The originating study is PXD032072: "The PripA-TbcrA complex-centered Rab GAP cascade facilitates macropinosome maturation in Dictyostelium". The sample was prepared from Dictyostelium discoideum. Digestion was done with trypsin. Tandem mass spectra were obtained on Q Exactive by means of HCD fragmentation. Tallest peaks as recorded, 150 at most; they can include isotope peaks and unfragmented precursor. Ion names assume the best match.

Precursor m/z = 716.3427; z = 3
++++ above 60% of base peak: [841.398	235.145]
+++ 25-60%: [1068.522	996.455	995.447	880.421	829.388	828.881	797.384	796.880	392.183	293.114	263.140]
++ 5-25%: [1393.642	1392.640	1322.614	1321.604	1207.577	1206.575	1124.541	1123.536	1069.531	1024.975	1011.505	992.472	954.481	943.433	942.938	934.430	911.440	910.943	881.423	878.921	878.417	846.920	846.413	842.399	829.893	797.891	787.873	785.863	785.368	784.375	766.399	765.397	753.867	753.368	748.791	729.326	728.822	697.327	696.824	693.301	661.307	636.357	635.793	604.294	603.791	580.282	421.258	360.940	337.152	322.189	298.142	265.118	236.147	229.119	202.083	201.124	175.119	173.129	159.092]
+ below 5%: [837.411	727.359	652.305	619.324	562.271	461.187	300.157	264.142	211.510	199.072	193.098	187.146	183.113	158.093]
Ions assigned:
| m/z | ion |
|---|---|
| 158.09 | y1-17 |
| 173.13 | internal SL-28 |
| 175.12 | y1 |
| 183.11 | internal SL-18 |
| 201.12 | internal SL |
| 229.12 | internal EV |
| 235.15 | a2 |
| 236.15 | a2 isotope |
| 263.14 | b2 |
| 264.14 | b2 isotope |
| 265.12 | internal YE-28 |
| 293.11 | internal YE |
| 300.16 | internal LAD |
| 322.19 | y2 |
| 392.18 | b3 |
| 421.26 | y3 |
| 562.27 | y9(2+) |
| 603.79 | y10-64(2+) |
| 619.32 | y5-17 |
| 635.79 | y10(2+) |
| 661.31 | y11-64(2+) |
| 693.30 | y11(2+) |
| 696.82 | y12-64(2+) |
| 697.33 | y12-64(2+) isotope |
| 728.82 | y12(2+) |
| 729.33 | y12(2+) isotope |
| 753.37 | y13-64(2+) |
| 753.87 | y13-64(2+) isotope |
| 765.40 | y6 |
| 766.40 | y6 isotope |
| 785.37 | y13(2+) |
| 785.86 | y13(2+) isotope |
| 796.88 | y14-64(2+) |
| 797.38 | y14-64(2+) isotope |
| 797.89 | y14-64(2+) 2nd isotope |
| 828.88 | y14(2+) |
| 829.39 | y14(2+) isotope |
| 829.89 | y14(2+) 2nd isotope |
| 846.41 | y15-64(2+) |
| 846.92 | y15-64(2+) isotope |
| 878.42 | y15(2+) |
| 878.92 | y15(2+) isotope |
| 880.42 | y7 |
| 881.42 | y7 isotope |
| 910.94 | y16-64(2+) |
| 911.44 | y16-64(2+) isotope |
| 934.43 | y16-17(2+) |
| 942.94 | y16(2+) |
| 943.43 | y16(2+) isotope |
| 995.45 | y8 |
| 996.46 | y8 isotope |
| 1123.54 | y9 |
| 1124.54 | y9 isotope |
| 1206.58 | y10-64 |
| 1207.58 | y10-64 isotope |
| 1321.60 | y11-64 |
| 1322.61 | y11-64 isotope |
| 1392.64 | y12-64 |
First choice: VYEVSLADM[Oxidation]KDDESQVFR (confident)
Mods: oxidation on M9
Formula: C92H143N23O34S
Monoisotopic mass: 2145.9889 Da
Taxon: Dictyostelium discoideum
Measured neutral mass: 2146.006 Da
Stretches of unproven order: V1-Y2, E13-Q15